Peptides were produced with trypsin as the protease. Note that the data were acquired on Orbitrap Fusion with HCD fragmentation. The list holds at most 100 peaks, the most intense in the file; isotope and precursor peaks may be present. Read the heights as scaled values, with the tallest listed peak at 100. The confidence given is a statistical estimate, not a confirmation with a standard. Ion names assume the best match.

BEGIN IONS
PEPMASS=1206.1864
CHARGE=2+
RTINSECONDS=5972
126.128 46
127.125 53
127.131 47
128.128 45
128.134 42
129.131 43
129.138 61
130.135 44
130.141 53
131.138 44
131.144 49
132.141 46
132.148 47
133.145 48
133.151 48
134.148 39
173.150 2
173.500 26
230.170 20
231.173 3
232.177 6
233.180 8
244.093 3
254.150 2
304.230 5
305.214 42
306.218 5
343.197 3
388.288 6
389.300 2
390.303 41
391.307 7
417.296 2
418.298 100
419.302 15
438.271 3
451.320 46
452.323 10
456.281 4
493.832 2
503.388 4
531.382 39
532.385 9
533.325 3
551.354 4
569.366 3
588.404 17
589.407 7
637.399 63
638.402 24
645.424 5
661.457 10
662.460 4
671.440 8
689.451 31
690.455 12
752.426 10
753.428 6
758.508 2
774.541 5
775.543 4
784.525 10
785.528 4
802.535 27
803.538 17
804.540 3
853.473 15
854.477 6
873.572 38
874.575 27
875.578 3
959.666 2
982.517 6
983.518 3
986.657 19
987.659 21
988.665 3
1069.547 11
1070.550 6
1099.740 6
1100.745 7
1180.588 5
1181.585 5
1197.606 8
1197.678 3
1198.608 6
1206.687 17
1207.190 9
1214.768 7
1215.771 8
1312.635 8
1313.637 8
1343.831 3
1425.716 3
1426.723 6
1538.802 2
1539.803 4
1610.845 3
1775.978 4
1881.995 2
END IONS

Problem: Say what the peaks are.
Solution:
451.32  y1 +K(tmtpro)
637.40  y2 +W
752.43  y3 +D
853.47  y4 +T
982.52  y5 +E
1069.55  y6 +S
1197.61  y7 +Q
1312.64  y8 +D
1425.72  y9 +I
1538.80  y10 +L
418.30  b1 +(tmtpro)-I
531.38  b2 +L
588.40  b3 +G
689.45  b4 +T
802.54  b5 +L
873.57  b6 +A
986.66  b7 +L
1099.74  b8 +I
1214.77  b9 +D
1180.59  y7-NH3
671.44  b4-H2O
784.53  b5-H2O
390.30  a1
503.39  a2
661.46  a4
774.54  a5
1197.68  prec-NH3++
244.09  int(DQ)
343.20  int(GTLA)
305.21  intact tag
126.13  reporter
127.13  reporter
127.13  reporter
128.13  reporter
128.13  reporter
129.13  reporter
129.14  reporter
130.14  reporter
130.14  reporter
131.14  reporter
131.14  reporter
132.14  reporter
132.15  reporter
133.15  reporter
133.15  reporter
134.15  reporter
306.22  intact tag isotope
391.31  a1 isotope
419.30  b1 isotope
452.32  y1 isotope
532.39  b2 isotope
589.41  b3 isotope
638.40  y2 isotope
662.46  a4 isotope
690.46  b4 isotope
753.43  y3 isotope
775.54  a5 isotope
785.53  b5-H2O isotope
803.54  b5 isotope
804.54  b5 2nd isotope
854.48  y4 isotope
874.58  b6 isotope
875.58  b6 2nd isotope
983.52  y5 isotope
987.66  b7 isotope
988.67  b7 2nd isotope
1070.55  y6 isotope
1100.75  b8 isotope
1181.59  y7-NH3 isotope
1198.61  y7 isotope
1215.77  b9 isotope
1313.64  y8 isotope
1539.80  y10 isotope

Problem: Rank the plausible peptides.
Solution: (tmtpro)-ILGTLALIDQSETDWK(tmtpro) (99%)

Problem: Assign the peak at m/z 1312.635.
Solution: The peak at m/z 1312.635 comes from y8, that is, the last 8 residues (DQSETDWK), charge 1+.

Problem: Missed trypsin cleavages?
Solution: No site was missed.

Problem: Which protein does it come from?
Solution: inorganic diphosphatase (Ppa2, D4A830), residues 183 to 198.